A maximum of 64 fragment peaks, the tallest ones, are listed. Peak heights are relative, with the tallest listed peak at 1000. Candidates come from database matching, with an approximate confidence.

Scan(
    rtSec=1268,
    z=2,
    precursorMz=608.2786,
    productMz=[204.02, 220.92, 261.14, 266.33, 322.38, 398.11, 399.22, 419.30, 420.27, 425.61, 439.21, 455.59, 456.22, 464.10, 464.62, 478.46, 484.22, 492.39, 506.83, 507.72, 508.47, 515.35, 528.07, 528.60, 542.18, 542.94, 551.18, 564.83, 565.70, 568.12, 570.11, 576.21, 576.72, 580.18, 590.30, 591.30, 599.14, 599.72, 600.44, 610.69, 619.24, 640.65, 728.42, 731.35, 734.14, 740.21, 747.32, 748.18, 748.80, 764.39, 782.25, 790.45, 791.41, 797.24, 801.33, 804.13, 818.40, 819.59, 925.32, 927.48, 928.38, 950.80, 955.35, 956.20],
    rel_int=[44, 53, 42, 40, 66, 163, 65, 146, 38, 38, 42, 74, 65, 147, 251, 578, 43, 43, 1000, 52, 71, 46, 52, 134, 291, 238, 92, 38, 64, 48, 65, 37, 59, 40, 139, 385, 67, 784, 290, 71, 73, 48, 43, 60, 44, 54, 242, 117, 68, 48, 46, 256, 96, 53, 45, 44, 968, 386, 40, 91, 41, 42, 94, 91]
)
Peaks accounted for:
204.02 y2
261.14 y3
398.11 y4
419.30 b3
420.27 b3 iso1
478.46 b8 2+
506.83 b9 2+
542.18 b10 2+
580.18 y6-NH3
591.30 a5
599.72 p-H2O 2+
619.24 b5
747.32 b6
748.18 b6 iso1
797.24 y8
801.33 b7-NH3
818.40 b7
819.59 b7 iso1
955.35 b8
Best match: RFDAEQAHGAN
Certainty: 99%
Theoretical neutral mass: 1214.5428 Da; Cleavage: one end was not made by the enzyme

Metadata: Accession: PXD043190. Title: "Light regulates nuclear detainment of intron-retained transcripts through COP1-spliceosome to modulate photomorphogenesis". Sample species: Arabidopsis thaliana. Conditions of this sample: genotype: DCS5 overexpression (YFP tag); treatment: immunoprecipitation bait DCS5 (YFP tag). Protein digestion was performed with trypsin. Mass spectrometer: Orbitrap Fusion. Fragmentation method: HCD. Fragment tolerance: 0.5 m/z.